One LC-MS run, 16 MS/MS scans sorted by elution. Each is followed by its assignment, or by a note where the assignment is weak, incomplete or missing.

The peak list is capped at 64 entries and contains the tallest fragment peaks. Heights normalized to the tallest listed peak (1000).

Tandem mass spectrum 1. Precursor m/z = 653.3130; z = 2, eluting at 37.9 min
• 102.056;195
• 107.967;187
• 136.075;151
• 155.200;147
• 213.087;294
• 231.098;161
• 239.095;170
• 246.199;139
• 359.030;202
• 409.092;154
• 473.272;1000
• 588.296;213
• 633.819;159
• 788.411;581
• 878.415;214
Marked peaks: 473.272 is y4, 588.296 is y5 +D, 788.411 is y7 +SL, 231.098 is b2 +ET, 213.087 is b2-H2O, 102.056 is a1
Sequences that fit:
1. ETESASLDPQTK (fairly high)

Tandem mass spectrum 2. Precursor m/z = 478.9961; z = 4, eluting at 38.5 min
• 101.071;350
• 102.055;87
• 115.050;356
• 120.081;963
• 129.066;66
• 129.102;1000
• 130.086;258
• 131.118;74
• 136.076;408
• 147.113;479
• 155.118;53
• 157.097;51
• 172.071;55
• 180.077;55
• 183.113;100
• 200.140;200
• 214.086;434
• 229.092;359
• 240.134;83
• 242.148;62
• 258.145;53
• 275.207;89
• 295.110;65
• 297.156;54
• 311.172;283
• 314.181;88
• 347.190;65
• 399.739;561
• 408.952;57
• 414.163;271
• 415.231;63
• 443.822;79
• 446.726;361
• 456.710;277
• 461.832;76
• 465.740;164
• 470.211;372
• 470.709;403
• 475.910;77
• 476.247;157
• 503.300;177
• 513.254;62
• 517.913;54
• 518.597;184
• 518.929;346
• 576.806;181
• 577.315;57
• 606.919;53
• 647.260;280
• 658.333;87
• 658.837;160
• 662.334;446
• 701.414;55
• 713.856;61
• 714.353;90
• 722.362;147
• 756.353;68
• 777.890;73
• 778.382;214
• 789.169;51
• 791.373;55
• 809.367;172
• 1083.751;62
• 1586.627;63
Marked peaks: 147.113 is y1 +K, 275.207 is y2 +K, 503.300 is y4 +PM, 576.806 is y9^2, 658.333 is y10^2 +Y, 722.362 is y11^2 +Q, 115.050 is b2 +GG, 229.092 is b3 +N, 129.102 is y1-H2O, 130.086 is y1-NH3, 713.856 is y11-NH3^2, 777.890 is y12-NH3^2, 101.071 is Q immonium, 102.055 is E immonium, 136.076 is Y immonium, 714.353 is y11-NH3^2 isotope
Sequences that fit:
1. GGNIQQYTYKQEPMKK (high)

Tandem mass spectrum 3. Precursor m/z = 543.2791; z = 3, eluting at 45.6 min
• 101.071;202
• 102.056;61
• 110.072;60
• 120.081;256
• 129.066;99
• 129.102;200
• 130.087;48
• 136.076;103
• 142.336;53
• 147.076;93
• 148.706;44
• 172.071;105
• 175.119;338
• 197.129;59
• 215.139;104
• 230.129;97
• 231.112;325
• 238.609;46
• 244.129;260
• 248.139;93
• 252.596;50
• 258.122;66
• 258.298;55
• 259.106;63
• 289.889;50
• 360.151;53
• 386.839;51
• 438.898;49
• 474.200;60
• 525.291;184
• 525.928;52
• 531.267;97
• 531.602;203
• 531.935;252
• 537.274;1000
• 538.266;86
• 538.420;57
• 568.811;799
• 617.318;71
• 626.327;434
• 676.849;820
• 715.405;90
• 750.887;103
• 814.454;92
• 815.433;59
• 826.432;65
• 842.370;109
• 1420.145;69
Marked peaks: 175.119 is y1 +R, 525.291 is y8^2, 568.811 is y9^2 +S, 626.327 is y10^2 +D, 676.849 is y11^2 +T, 617.318 is y10-H2O^2, 258.122 is b2-H2O, 259.106 is b2-NH3, 360.151 is b3-NH3, 474.200 is b4-H2O, 101.071 is a1, 248.139 is a2, 537.274 is precursor-H2O^3, 102.056 is E immonium, 120.081 is F immonium
Sequences that fit:
1. QFTDSSFREQVKR (fairly high)

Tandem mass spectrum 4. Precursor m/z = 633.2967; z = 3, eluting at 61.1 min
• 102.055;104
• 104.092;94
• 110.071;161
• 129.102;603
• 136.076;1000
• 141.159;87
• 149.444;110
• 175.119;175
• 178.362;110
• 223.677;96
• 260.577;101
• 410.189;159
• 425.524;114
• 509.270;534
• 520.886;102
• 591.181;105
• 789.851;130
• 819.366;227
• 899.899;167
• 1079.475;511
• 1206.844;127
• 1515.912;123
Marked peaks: 175.119 is y1 +R, 819.366 is y7, 410.189 is y7^2, 1079.475 is y9 +PY, 789.851 is y14^2, 899.899 is y16^2 +GY, 129.102 is a2, 102.055 is E immonium, 136.076 is Y immonium
Sequences that fit:
1. VGYGEQGKPYPMTDAER (fairly high)

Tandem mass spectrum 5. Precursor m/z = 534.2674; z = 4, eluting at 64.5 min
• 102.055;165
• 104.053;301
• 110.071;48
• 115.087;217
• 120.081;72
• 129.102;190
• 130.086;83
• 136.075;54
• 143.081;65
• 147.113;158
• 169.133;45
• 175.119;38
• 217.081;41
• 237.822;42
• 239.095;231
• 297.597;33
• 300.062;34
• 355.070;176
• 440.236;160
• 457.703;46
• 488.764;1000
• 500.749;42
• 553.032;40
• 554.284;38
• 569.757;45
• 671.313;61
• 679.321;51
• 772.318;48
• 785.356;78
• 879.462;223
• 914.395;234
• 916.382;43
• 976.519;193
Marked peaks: 147.113 is y1 +K, 879.462 is y8, 440.236 is y8^2, 976.519 is y9 +P, 488.764 is y9^2, 554.284 is y10^2 +M, 143.081 is b2 +AA, 671.313 is b6, 785.356 is b7 +N, 914.395 is b8 +E, 457.703 is b8^2, 129.102 is y1-H2O, 130.086 is y1-NH3, 115.087 is a2, 102.055 is E immonium, 104.053 is M immonium, 110.071 is H immonium
Sequences that fit:
1. AANREENEIMPPDHLNGVK (fairly high)

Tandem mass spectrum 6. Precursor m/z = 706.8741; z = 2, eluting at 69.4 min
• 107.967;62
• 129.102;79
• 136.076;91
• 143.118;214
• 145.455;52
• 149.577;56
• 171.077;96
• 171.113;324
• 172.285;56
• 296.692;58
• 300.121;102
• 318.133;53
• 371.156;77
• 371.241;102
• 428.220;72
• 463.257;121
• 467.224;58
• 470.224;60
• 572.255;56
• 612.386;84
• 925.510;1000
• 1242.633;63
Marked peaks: 371.241 is y3 +VPR, 612.386 is y6 +AAV, 925.510 is y9 +PTD, 463.257 is y9^2, 1242.633 is y12 +STE, 171.113 is b2 +AV, 470.224 is b5-H2O, 143.118 is a2
Sequences that fit:
1. AVSTEPTDAAVVPR (fairly high)

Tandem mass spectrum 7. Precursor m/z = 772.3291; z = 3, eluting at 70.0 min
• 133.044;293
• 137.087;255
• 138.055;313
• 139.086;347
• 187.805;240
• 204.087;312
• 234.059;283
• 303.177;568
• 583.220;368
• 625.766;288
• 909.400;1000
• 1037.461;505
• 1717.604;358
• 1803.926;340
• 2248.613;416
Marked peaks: 303.177 is y2 +QR, 909.400 is y7, 1037.461 is y8 +Q, 583.220 is b11^2, 133.044 is a1
Sequences that fit:
1. C(+57.02)PPGAHAC(+57.02)GPC(+57.02)LQSFQEDQR (low)

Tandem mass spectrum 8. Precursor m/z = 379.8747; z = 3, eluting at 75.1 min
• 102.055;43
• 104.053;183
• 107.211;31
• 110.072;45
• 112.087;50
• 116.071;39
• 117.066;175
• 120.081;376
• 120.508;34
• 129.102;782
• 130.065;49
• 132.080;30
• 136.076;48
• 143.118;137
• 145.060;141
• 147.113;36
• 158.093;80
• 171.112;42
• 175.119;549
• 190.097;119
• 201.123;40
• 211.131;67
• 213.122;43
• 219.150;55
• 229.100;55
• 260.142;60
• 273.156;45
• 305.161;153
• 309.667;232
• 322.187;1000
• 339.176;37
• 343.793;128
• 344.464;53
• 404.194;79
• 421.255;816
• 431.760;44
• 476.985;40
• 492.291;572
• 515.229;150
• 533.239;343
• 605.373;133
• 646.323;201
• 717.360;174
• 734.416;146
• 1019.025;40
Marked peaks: 175.119 is y1 +R, 322.187 is y2 +F, 421.255 is y3 +V, 211.131 is y3^2, 492.291 is y4 +A, 605.373 is y5 +L, 734.416 is y6 +E, 431.760 is y7^2 +K, 145.060 is b2 +SG, 404.194 is b4 +MK, 533.239 is b5 +E, 646.323 is b6 +L, 717.360 is b7 +A, 158.093 is y1-NH3, 305.161 is y2-NH3, 515.229 is b5-H2O, 117.066 is a2, 143.118 is AV-CO internal, 171.112 is AV internal, 260.142 is MK internal, 102.055 is E immonium, 104.053 is M immonium, 112.087 is R-NH3 immonium, 120.081 is F immonium
Sequences that fit:
1. SGMKELAVFR (high)

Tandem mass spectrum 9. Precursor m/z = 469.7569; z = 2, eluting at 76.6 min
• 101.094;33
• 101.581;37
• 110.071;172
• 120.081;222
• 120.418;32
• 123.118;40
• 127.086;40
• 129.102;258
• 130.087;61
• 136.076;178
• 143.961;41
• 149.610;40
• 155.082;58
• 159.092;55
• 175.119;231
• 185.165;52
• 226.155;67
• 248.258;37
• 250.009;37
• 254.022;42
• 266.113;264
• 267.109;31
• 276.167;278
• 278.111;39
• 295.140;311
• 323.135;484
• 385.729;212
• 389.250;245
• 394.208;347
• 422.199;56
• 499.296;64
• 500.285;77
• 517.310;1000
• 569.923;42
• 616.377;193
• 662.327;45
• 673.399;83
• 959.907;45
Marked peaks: 175.119 is y1 +R, 276.167 is y2 +T, 389.250 is y3 +I, 517.310 is y4 +Q, 616.377 is y5 +V, 673.399 is y6 +G, 385.729 is y7^2 +P, 266.113 is b3 +(-17.03)-QGP, 323.135 is b4 +G, 422.199 is b5 +V, 499.296 is y4-H2O, 500.285 is y4-NH3, 295.140 is a4, 394.208 is a5, 127.086 is GP-CO internal, 155.082 is GP internal
Sequences that fit:
1. (-17.03)-QGPGVQITR (high)

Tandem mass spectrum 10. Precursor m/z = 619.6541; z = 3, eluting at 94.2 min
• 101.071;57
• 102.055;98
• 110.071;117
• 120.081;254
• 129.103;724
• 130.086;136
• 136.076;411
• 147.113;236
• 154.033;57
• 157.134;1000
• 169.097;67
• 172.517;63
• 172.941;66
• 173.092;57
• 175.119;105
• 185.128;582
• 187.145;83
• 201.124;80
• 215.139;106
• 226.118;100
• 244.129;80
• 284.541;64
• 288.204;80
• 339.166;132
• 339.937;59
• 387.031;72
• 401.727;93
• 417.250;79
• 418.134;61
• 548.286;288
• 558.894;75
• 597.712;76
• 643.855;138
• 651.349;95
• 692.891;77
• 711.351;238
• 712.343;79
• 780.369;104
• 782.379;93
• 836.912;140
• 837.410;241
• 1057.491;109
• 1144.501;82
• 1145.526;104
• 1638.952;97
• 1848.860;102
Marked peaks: 175.119 is y1 +R, 288.204 is y2 +L, 417.250 is y3 +E, 548.286 is y4 +M, 711.351 is y5 +Y, 782.379 is y6 +A, 1057.491 is y9 +SST, 780.369 is y14^2, 836.912 is y15^2 +L, 185.128 is b2 +AI, 712.343 is b14-NH3^2, 157.134 is a2, 173.092 is TA internal, 187.145 is LT-CO internal, 215.139 is LT internal, 244.129 is DK internal, 102.055 is E immonium, 136.076 is Y immonium, 837.410 is y15^2 isotope
Sequences that fit:
1. AILTADKSSSTAYMELR (high)

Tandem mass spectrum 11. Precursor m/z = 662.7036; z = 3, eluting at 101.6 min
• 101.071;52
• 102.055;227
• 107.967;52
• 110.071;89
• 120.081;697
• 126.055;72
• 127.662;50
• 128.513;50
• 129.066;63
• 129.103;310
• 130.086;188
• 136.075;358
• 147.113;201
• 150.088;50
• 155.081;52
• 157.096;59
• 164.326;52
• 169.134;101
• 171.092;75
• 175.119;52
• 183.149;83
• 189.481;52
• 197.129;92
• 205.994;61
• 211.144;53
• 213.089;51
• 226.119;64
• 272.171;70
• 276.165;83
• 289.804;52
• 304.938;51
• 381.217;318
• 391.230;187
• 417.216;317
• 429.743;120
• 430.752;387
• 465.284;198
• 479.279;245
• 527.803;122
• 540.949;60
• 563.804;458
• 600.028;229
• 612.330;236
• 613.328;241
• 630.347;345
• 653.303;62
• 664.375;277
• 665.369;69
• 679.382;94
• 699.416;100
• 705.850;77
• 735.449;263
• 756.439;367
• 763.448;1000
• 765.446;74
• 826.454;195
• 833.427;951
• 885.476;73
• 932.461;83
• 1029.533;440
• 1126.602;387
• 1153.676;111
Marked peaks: 175.119 is y1 +R, 833.427 is y7, 417.216 is y7^2, 1126.602 is y10 +PPV, 563.804 is y10^2, 612.330 is y11^2 +P, 197.129 is b2 +VP, 763.448 is b7, 430.752 is b8^2 +P, 479.279 is b9^2 +P, 527.803 is b10^2 +P, 1153.676 is b11 +V, 169.134 is a2, 735.449 is a7, 183.149 is PL-CO internal, 211.144 is PL internal, 664.375 is PERAPL internal, 101.071 is Q immonium, 102.055 is E immonium, 120.081 is F immonium
Sequences that fit:
1. VPERAPLPPPVPSQFQAR (fairly high)

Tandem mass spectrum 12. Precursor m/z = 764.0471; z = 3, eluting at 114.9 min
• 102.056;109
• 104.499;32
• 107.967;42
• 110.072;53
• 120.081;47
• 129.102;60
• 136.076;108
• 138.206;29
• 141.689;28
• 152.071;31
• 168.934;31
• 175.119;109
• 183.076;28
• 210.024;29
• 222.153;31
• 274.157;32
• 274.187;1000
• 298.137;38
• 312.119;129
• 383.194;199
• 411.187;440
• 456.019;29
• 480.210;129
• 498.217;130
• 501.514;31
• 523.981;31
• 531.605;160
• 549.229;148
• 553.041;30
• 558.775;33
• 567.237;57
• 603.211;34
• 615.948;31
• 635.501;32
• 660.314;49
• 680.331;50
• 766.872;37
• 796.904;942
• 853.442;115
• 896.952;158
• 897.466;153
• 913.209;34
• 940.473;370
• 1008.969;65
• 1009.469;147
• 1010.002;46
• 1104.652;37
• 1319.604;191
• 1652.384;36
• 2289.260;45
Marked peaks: 175.119 is y1 +R, 274.187 is y2 +V, 558.775 is y9^2, 796.904 is y13^2, 853.442 is y14^2 +I, 896.952 is y15^2 +S, 940.473 is y16^2 +S, 183.076 is b2 +(-17.03)-QA, 312.119 is b3 +E, 411.187 is b4 +V, 498.217 is b5 +S, 1008.969 is b18^2, 480.210 is b5-H2O, 567.237 is b6-H2O, 680.331 is b7-H2O, 383.194 is a4, 102.056 is E immonium, 110.072 is H immonium, 1009.469 is b18^2 isotope
Sequences that fit:
1. (-17.03)-QAEVSSIPEHLTNC(+57.02)VRPDVR (fairly high)

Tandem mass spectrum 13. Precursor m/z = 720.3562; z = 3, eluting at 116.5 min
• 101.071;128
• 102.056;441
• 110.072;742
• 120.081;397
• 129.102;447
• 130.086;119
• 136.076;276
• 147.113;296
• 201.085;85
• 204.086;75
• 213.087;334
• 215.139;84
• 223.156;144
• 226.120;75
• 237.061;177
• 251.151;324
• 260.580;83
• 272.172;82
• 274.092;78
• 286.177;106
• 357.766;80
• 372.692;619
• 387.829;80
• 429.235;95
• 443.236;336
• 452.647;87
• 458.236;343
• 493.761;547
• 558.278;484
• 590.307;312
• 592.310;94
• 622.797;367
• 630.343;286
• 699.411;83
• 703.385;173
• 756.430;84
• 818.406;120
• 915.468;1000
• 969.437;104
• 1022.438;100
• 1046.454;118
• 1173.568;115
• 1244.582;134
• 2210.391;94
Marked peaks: 272.172 is y2 +PR, 443.236 is y4 +GN, 590.307 is y5 +F, 703.385 is y6 +L, 818.406 is y7 +D, 915.468 is y8 +P, 458.236 is y8^2, 1173.568 is y10 +EE, 251.151 is b2 +HL, 372.692 is b6^2, 429.235 is b7^2 +L, 493.761 is b8^2 +E, 558.278 is b9^2 +E, 1244.582 is b10 +E, 622.797 is b10^2, 223.156 is a2, 213.087 is PD internal, 101.071 is Q immonium, 102.056 is E immonium, 110.072 is H immonium, 120.081 is F immonium
Sequences that fit:
1. HLQLHDLEEEPDLFGNPR (high)

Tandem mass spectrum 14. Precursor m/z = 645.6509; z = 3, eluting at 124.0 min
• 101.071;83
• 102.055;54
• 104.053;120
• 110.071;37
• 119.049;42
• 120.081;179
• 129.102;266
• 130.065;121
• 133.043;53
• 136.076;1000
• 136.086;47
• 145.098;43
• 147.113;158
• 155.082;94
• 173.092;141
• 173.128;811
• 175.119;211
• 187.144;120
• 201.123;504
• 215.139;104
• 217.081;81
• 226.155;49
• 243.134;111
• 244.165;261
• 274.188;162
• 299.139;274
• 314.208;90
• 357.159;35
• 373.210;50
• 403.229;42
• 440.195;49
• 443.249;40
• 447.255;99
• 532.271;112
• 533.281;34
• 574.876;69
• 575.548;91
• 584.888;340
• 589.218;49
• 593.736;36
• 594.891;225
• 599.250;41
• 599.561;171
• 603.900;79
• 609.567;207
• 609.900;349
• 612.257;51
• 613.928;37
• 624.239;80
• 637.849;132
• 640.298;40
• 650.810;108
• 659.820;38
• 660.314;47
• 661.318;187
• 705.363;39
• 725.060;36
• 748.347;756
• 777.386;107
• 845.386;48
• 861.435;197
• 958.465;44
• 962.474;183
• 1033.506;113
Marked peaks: 175.119 is y1 +R, 274.188 is y2 +V, 403.229 is y3 +E, 532.271 is y4 +E, 661.318 is y5 +E, 748.347 is y6 +S, 861.435 is y7 +L, 962.474 is y8 +T, 1033.506 is y9 +A, 659.820 is y12^2 +PGM, 201.123 is b2 +SI, 314.208 is b3 +L, 443.249 is b4 +E, 650.810 is y12-H2O^2, 173.128 is a2, 357.159 is PGMA internal, 373.210 is ATLS internal, 102.055 is E immonium, 104.053 is M immonium
Sequences that fit:
1. SILESSPGMATLSEEEVR (high)

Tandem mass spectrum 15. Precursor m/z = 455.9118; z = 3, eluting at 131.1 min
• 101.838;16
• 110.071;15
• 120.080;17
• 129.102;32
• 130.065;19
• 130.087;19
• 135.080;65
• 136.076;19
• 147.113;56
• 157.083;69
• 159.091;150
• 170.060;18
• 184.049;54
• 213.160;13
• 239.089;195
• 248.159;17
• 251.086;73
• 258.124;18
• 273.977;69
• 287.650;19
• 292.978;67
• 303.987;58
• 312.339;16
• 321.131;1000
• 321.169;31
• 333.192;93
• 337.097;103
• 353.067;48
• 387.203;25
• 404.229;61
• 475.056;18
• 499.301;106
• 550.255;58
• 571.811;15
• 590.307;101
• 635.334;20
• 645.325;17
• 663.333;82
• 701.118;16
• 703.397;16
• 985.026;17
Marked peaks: 147.113 is y1 +K, 333.192 is y2 +W, 404.229 is y3 +A, 590.307 is y4 +W, 703.397 is y5 +L, 550.255 is b4, 663.333 is b5 +L, 129.102 is y1-H2O, 130.087 is y1-NH3, 387.203 is y3-NH3, 645.325 is b5-H2O, 136.076 is Y immonium, 159.091 is W immonium
Sequences that fit:
1. KYEELLWAWK (high)

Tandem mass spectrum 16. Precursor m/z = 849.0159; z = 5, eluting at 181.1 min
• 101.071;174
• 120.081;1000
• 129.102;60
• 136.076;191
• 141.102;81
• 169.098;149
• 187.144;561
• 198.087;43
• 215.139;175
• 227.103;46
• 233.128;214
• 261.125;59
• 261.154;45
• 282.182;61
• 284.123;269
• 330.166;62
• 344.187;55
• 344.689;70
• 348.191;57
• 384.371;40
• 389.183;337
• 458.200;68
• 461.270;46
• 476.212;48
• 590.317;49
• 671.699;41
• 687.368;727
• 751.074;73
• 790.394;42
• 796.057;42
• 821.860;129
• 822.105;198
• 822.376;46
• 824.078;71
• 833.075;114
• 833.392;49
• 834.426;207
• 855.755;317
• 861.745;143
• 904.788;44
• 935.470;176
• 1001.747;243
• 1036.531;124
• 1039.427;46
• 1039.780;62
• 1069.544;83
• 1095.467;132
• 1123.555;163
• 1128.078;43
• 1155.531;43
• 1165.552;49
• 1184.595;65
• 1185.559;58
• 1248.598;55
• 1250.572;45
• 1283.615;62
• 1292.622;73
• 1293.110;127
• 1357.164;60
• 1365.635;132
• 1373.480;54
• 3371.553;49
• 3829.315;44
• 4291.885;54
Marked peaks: 261.154 is y2 +NK, 348.191 is y3 +S, 461.270 is y4 +L, 590.317 is y5 +E, 687.368 is y6 +P, 344.187 is y6^2, 834.426 is y7 +F, 935.470 is y8 +T, 1036.531 is y9 +T, 1123.555 is y10 +S, 215.139 is b2 +TL, 330.166 is b3 +D, 1069.544 is b18^2, 1184.595 is b20^2 +DD, 1248.598 is b21^2 +Q, 861.745 is b22^3 +S, 1365.635 is b23^2 +F, 1185.559 is b30^3, 129.102 is y1-H2O, 1283.615 is b22-NH3^2, 1357.164 is b23-NH3^2, 187.144 is a2, 227.103 is PE internal, 476.212 is PYQS internal, 101.071 is Q immonium, 120.081 is F immonium, 136.076 is Y immonium
Sequences that fit:
1. TLDAMAFNKFNVLHWHIVDDQSFPYQSTTFPELSNK (fairly high)

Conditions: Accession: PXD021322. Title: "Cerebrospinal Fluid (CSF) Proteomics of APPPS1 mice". Sample organism: Mus musculus. Recorded for this sample: material: cerebrospinal fluid; time: adult. Digested with trypsin. Fragmentation was carried out by HCD, with Q Exactive as the instrument.